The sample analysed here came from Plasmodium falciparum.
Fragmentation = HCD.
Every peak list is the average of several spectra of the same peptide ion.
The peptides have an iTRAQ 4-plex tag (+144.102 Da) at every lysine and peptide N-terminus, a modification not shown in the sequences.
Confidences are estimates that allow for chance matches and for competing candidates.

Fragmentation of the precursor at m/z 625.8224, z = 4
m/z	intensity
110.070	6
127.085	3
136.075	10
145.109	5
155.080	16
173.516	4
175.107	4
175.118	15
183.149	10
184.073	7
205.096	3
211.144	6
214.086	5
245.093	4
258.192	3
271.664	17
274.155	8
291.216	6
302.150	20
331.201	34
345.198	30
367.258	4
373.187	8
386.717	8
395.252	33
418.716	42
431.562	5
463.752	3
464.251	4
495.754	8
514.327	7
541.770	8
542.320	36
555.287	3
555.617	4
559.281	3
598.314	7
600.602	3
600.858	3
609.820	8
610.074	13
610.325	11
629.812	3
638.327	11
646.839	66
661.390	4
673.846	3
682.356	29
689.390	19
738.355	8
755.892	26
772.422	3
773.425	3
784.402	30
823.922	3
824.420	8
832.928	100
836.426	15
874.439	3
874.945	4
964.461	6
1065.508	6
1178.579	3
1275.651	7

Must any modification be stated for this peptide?
Yes, it carries oxidation on M5.

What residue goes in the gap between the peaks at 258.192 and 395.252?
The residue mass of histidine (H) is 137.059, which matches the gap of 137.060.

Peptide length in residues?
20 residues.

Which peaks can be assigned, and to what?
110.070 immonium H, 127.085 int(PG-CO), 136.075 immonium Y, 145.109 tag ion, 155.080 int(PG), 175.118 y1, 183.149 int(PL-CO), 205.096 int(GF), 211.144 int(PL), 245.093 int(M[+15.9949]P), 258.192 b1, 271.664 b3(2+), 302.150 int(PGF), 345.198 b4(2+), 367.258 a2, 373.187 int(PGFA), 395.252 b2, 418.716 b5(2+), 431.562 y11(3+), 495.754 b7(2+), 514.327 a3, 541.770 y9(2+), 542.320 b3, 555.617 y15(3+), 598.314 y10(2+), 609.820 precursor-CH4SO(4+), 610.074 precursor-CH4SO(4+) 13C, 610.325 precursor-CH4SO(4+) 13C2, 638.327 y11-NH3(2+), 646.839 y11(2+), 661.390 a4, 673.846 y12-NH3(2+), 682.356 y12(2+), 689.390 b4, 738.355 y6, 755.892 y13(2+), 772.422 b5-CH4SO, 773.425 b5-CH4SO 13C, 784.402 y14(2+), 823.922 y15-H2O(2+), 824.420 y15-NH3(2+), 832.928 y15(2+), 836.426 b5, 964.461 y8-NH3, 1065.508 y9-NH3, 1275.651 y11-NH3

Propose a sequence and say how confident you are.
- LHFFM[+15.9949]PGFAPLTSRGSQQYR [high]